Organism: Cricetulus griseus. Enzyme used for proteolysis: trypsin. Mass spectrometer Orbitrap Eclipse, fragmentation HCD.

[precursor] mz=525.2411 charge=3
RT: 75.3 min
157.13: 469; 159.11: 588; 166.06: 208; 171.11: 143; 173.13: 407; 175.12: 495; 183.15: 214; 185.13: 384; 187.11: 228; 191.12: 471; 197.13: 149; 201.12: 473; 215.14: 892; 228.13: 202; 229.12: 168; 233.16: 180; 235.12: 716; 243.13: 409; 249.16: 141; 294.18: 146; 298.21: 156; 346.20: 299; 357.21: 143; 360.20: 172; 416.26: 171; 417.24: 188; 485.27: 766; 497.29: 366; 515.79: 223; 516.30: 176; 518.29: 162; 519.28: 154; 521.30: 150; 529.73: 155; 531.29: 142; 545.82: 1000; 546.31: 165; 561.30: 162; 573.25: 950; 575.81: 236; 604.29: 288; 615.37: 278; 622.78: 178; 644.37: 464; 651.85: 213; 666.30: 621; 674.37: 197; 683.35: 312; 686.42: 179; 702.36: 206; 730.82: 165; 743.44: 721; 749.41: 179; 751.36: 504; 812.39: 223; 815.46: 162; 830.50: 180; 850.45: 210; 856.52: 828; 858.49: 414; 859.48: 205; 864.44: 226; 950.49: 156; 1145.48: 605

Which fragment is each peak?
- y1, 175.12
- a2, 215.14
- b2, 243.13
- y3, 417.24
- y8^2, 529.73
- y9^2, 573.25
- y10^2, 622.78
- y11^2, 666.30
- y5, 683.35
- y12^2, 730.82
- y6, 812.39
- y9, 1145.48

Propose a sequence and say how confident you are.
LESVSDMEHELER (very strong)
Probable co-eluting peptide: AGKLDPHLVLDQLR/3 at m/z 525.64, with y3 416.26, b5 485.27, y4 531.29, y5 644.37, y6 743.44, y7 856.52